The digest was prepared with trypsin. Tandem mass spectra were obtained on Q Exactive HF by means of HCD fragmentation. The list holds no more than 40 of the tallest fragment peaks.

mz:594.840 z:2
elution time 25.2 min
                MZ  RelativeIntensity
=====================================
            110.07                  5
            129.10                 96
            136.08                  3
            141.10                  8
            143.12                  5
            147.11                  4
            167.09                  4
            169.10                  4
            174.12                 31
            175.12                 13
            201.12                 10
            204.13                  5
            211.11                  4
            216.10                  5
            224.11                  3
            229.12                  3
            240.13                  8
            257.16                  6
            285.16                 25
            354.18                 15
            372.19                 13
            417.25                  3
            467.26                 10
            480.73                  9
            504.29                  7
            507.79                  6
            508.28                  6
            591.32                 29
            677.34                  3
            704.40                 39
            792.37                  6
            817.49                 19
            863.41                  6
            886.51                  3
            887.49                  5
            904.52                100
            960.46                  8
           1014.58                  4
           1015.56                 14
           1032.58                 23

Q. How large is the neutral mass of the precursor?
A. Taking the proton mass 1.00728 off the m/z and then multiplying by 2 gives 1187.665 Da.

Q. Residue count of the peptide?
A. It has 11 residues.

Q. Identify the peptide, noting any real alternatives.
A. [+57.0215]-VQSILSSGGKR
Match probability: 0.85

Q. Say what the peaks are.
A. [(175.12, "y1 +R"), (417.25, "y4 +GGK"), (504.29, "y5 +S"), (591.32, "y6 +S"), (704.40, "y7 +L"), (817.49, "y8 +I"), (904.52, "y9 +S"), (1032.58, "y10 +Q"), (285.16, "b2 +[+57.0215]-VQ"), (372.19, "b3 +S"), (886.51, "y9-H2O"), (887.49, "y9-NH3"), (1015.56, "y10-NH3"), (508.28, "y10-NH3 2+"), (354.18, "b3-H2O"), (467.26, "b4-H2O"), (129.10, "a1"), (257.16, "a2"), (201.12, "internal-SI"), (216.10, "internal-QS")]

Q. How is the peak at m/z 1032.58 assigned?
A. m/z 1032.58, ion y10, the last 10 residues (QSILSSGGKR), charge 1+.

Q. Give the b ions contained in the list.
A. b2 and b3.

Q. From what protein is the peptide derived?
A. GM2 activator protein (GM2A, Q3S4D6), residues 170 to 180.